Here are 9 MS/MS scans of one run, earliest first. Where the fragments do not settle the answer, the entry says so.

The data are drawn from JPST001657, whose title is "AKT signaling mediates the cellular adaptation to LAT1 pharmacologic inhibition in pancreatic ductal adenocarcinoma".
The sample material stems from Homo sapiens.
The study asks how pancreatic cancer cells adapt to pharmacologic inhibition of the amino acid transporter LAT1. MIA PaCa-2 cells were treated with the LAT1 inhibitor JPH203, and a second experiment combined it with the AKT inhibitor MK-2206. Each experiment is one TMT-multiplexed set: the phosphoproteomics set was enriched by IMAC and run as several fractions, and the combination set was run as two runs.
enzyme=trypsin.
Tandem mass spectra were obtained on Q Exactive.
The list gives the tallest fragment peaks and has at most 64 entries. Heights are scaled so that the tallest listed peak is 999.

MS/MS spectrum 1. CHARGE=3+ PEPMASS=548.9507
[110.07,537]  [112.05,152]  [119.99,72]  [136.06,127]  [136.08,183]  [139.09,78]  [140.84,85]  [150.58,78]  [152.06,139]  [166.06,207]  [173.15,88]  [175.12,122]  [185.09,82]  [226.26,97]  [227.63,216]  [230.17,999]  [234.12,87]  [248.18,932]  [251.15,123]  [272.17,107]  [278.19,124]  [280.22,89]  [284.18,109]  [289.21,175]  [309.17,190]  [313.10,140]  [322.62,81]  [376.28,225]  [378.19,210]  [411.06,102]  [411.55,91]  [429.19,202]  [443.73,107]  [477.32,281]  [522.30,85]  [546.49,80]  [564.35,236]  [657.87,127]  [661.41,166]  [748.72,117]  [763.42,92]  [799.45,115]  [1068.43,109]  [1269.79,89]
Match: [+229.1629]-LHSYSS[+79.9663]PSTK[+229.1629] (confidence 65%); or [+229.1629]-LHSYS[+79.9663]SPSTK[+229.1629] (confidence 20%); or [+229.1629]-LHSY[+79.9663]SSPSTK[+229.1629] (confidence 10%)
Peak labels for the first candidate: y1 (376.28), y2 (477.32), y3 (564.35), y4 (661.41), b3(2+) (284.18), b6-98(2+) (443.73), immonium H (110.07), immonium Y (136.08), tag ion (230.17)

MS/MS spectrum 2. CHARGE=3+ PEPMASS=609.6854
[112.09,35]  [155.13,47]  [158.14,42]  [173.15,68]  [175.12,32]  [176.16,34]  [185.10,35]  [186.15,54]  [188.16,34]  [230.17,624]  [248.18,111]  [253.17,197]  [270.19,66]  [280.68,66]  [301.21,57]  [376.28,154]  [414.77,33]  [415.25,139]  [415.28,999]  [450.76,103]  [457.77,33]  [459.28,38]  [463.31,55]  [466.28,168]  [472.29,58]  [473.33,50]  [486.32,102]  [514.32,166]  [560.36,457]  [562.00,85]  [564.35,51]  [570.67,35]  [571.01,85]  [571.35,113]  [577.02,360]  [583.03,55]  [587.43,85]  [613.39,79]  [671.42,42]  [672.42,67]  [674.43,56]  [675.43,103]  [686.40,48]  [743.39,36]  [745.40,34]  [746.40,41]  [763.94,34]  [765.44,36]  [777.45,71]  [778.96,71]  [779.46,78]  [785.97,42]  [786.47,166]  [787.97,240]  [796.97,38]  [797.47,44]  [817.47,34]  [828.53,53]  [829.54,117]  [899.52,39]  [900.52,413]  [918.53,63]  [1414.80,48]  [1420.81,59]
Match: [+229.1629]-K[+229.1629]ES[+79.9663]DIRPSK[+229.1629] (confidence 98%)
Mods: a TMT 6/10/11-plex tag on the N-terminus, a TMT 6/10/11-plex tag on K1, phosphorylation on S3 and a TMT 6/10/11-plex tag on K9; Monoisotopic mass: 1826.0271 Da; Residues the ladder does not order: E2-D4, I5-R6
Peak labels: y1 (376.28), y2 (463.31), y3 (560.36), y3(2+) (280.68), y5 (829.54), y5(2+) (415.28), b1 (587.43), b4-98 (900.52), b4-98(2+) (450.76), prec-98(3+) (577.02), immonium R-17 (112.09), tag ion (230.17)

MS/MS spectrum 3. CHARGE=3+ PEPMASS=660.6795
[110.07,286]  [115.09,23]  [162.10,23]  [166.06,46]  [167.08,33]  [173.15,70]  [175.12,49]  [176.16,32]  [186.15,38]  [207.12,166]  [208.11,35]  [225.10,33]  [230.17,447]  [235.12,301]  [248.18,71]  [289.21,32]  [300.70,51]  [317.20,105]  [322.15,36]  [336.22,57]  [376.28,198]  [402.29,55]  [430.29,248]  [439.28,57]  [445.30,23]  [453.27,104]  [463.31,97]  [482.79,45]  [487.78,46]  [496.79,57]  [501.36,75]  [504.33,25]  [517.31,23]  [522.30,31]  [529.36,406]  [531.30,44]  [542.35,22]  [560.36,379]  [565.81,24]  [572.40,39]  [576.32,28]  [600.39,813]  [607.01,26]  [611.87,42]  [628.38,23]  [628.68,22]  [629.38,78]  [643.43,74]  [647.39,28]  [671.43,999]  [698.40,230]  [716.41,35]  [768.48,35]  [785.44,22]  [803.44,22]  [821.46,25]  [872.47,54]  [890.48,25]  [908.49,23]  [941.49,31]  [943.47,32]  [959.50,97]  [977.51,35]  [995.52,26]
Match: no peptide assigned

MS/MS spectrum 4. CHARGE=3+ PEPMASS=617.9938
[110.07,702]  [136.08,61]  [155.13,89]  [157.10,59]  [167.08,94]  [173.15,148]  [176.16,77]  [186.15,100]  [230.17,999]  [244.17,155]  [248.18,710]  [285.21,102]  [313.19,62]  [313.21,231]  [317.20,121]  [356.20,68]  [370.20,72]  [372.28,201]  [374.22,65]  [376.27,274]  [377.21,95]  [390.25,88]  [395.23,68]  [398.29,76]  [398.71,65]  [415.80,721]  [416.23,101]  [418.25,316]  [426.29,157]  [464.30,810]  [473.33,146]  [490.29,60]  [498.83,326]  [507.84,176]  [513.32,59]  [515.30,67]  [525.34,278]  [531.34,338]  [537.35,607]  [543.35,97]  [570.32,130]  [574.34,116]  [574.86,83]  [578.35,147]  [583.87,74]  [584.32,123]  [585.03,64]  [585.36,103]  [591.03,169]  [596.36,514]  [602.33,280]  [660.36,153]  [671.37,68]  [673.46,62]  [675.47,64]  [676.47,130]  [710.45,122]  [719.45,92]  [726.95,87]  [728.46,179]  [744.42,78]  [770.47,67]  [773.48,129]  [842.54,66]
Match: [+229.1629]-M[+15.9949]IST[+79.9663]PS[+79.9663]PK[+229.1629]K[+229.1629] (confidence 70%); or [+229.1629]-M[+15.9949]IS[+79.9663]TPS[+79.9663]PK[+229.1629]K[+229.1629] (confidence 20%)
Peak labels for the first candidate: y1 (376.27), y3(2+) (415.80), b1 (377.21), b2 (490.29), y5-98(2+) (498.83), b2-64 (426.29), b3-64 (513.32), b4-98 (660.36), tag ion (230.17)

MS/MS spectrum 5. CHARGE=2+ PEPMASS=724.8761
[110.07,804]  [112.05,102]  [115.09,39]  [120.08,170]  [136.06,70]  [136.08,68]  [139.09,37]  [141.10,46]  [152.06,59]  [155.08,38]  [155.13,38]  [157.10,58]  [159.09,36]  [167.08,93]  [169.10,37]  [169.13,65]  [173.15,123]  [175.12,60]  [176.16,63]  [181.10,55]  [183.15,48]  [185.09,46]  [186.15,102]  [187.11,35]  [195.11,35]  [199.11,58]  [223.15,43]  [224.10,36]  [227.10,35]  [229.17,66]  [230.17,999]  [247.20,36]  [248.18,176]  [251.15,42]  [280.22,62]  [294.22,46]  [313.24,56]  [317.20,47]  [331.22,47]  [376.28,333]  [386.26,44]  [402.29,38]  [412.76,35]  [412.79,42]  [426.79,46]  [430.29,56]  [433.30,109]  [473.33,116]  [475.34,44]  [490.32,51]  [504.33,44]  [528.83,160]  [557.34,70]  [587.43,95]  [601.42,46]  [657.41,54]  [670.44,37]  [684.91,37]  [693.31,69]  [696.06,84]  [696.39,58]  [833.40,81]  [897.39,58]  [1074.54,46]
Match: [+229.1629]-TVADT[+79.9663]FEK[+229.1629] (confidence 30%)
Peak labels: y1 (376.28), y4 (833.40), b1 (331.22), b2 (430.29), a2 (402.29), a3 (473.33), immonium F (120.08), tag ion (230.17)

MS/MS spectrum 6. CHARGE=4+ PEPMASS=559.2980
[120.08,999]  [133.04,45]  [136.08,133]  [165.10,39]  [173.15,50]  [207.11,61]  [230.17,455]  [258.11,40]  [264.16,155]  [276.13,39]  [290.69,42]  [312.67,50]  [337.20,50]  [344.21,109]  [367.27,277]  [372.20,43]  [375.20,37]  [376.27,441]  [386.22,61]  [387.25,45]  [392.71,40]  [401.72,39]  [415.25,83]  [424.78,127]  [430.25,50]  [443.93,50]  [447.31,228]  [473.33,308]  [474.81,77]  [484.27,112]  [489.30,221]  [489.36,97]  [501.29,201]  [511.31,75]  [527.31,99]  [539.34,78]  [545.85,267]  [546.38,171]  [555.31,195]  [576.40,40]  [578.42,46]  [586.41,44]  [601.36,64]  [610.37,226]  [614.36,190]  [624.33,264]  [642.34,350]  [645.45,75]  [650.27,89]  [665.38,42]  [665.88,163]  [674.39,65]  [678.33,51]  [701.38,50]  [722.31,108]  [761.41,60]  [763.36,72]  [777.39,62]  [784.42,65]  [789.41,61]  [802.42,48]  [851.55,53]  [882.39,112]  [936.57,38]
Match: [+229.1629]-NAS[+79.9663]ASFQELEDK[+229.1629]K[+229.1629] (confidence 95%)
Mods: a TMT 6/10/11-plex tag on the N-terminus, phosphorylation on S3, a TMT 6/10/11-plex tag on K12 and a TMT 6/10/11-plex tag on K13; Monoisotopic mass: 2233.1600 Da; Residues the ladder does not order: S3-F6
Peak labels: y1 (376.27), y2(2+) (367.27), y3(2+) (424.78), y4(2+) (489.30), y5(2+) (545.85), y6(2+) (610.37), y7(2+) (674.39), b1 (344.21), b2 (415.25), y6-18(2+) (601.36), y7-17(2+) (665.88), b3-98 (484.27), b4-98 (555.31), b5-98 (642.34), b5-18 (722.31), b6-98 (789.41), a2 (387.25), int. QE (258.11), int. FQ (276.13), immonium F (120.08), tag ion (230.17)

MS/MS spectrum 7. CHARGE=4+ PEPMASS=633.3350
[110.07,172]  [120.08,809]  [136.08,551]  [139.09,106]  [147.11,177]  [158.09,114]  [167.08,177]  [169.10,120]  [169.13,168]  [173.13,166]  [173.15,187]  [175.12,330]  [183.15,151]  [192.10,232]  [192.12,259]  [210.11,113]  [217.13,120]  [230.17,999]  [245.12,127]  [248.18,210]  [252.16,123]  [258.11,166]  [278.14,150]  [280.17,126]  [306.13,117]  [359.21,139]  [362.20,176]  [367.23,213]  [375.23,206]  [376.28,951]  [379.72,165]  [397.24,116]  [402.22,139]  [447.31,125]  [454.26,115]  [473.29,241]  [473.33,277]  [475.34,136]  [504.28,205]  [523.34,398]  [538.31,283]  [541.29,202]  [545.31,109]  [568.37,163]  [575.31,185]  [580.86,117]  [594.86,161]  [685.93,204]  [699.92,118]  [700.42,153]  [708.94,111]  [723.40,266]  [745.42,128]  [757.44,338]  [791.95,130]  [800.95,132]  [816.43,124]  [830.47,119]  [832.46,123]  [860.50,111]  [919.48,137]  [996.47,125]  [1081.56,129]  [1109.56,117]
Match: no reliable match

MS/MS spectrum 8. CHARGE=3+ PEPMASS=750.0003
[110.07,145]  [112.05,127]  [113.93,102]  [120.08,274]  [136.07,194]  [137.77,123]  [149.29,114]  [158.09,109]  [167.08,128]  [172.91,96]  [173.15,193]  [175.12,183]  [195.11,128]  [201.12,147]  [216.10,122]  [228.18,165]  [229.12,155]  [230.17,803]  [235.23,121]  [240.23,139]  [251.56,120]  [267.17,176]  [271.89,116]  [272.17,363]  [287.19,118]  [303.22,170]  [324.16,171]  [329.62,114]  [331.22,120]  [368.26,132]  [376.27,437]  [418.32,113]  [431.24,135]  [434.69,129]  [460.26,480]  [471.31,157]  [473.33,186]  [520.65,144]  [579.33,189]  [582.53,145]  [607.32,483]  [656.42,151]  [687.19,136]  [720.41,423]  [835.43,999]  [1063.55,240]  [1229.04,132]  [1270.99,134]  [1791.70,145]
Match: no confident match

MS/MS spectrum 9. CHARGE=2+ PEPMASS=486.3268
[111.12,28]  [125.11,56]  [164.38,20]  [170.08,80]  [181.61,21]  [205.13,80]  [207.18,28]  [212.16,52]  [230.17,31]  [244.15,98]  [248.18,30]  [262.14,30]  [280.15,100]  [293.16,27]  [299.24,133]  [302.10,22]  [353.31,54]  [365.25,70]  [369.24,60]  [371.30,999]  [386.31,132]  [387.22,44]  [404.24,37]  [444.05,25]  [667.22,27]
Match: not identified